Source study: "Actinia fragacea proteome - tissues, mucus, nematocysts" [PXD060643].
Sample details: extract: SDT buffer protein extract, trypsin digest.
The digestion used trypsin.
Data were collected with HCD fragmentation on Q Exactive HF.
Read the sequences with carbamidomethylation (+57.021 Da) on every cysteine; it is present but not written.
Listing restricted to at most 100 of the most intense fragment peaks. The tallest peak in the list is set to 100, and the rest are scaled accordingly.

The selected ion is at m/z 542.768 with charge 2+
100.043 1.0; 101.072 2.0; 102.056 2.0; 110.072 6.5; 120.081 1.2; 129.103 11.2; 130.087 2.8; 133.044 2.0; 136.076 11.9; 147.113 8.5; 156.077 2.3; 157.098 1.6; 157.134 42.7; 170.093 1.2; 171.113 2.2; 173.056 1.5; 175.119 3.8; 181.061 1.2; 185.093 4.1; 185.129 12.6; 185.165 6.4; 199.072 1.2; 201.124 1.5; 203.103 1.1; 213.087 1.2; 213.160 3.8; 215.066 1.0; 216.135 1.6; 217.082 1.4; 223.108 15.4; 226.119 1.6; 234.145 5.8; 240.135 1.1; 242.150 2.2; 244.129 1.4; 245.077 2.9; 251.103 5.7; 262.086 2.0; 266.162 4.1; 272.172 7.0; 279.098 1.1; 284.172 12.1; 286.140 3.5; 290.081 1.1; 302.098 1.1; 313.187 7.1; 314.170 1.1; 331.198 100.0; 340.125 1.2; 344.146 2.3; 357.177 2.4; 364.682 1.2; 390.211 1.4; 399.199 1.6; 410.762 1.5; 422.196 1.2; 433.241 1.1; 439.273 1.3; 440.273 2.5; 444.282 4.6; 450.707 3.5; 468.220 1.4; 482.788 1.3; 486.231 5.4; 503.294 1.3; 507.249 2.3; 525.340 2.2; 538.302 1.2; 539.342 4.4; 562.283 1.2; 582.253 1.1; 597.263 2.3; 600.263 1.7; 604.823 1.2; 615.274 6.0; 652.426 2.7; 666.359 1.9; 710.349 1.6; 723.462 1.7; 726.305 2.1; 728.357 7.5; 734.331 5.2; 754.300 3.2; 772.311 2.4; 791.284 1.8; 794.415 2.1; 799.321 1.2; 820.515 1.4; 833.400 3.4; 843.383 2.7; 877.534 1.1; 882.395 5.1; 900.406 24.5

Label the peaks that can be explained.
102.056 immonium E; 110.072 immonium H; 129.103 y_1-H2O; 130.087 y_1-NH3; 147.113 y_1; 157.134 a_2; 185.129 b_2; 242.150 b_3; 266.162 y_2-H2O; 284.172 y_2; 286.140 int(LGD); 340.125 int(SDH); 357.177 b_4; 364.682 y_6²⁺; 399.199 y_3; 422.196 y_7²⁺; 450.707 y_8²⁺; 468.220 y_4-H2O; 486.231 y_4; 507.249 y_9²⁺; 597.263 y_5-H2O; 615.274 y_5; 710.349 y_6-H2O; 728.357 y_6; 843.383 y_7; 882.395 y_8-H2O; 900.406 y_8

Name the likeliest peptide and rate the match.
{"ALGDLESDHK": "near certain"}

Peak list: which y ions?
y1, y2, y3, y4, y5, y6, y7, y8 and y9.